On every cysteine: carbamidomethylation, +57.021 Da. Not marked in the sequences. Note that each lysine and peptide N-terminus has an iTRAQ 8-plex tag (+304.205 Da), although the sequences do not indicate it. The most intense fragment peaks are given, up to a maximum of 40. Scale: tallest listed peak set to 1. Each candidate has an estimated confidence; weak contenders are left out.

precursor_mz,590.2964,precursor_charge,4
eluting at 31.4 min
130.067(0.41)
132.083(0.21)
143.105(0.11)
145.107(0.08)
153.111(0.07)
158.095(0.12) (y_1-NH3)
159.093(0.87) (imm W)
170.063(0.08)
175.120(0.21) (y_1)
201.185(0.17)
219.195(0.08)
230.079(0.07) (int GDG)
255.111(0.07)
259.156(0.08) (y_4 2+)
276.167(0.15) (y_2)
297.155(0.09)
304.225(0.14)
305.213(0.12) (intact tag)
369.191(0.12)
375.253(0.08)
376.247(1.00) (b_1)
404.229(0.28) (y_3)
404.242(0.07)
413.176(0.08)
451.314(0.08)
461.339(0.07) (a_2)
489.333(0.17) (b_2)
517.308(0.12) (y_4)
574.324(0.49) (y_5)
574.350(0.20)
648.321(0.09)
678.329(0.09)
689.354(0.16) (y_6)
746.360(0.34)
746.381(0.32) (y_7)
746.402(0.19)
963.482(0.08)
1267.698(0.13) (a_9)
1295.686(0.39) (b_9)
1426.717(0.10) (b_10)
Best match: AITSADRFEMWGDGLQTR (high, 99%)
PTMs: only the fixed ones | Molecular formula: C95[13C]7H160N29[15N]O32S | Monoisotopic mass: 2357.1741 Da | Precursor error: -7.4 ppm | Share of listed intensity explained: 62% | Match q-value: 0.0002 | Organism: Arachis hypogaea | Observed mass: 2357.156 Da | Order not fixed by the main ion series: T3-E9

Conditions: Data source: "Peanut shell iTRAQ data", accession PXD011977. Taxonomy: Arachis hypogaea. Sample conditions: run type: fraction series; material: shell; extract: high-pH reversed-phase peptide fraction; itraq channels: mixed treatment conditions. Proteolytic enzyme: trypsin. Note that the instrument was TripleTOF 5600.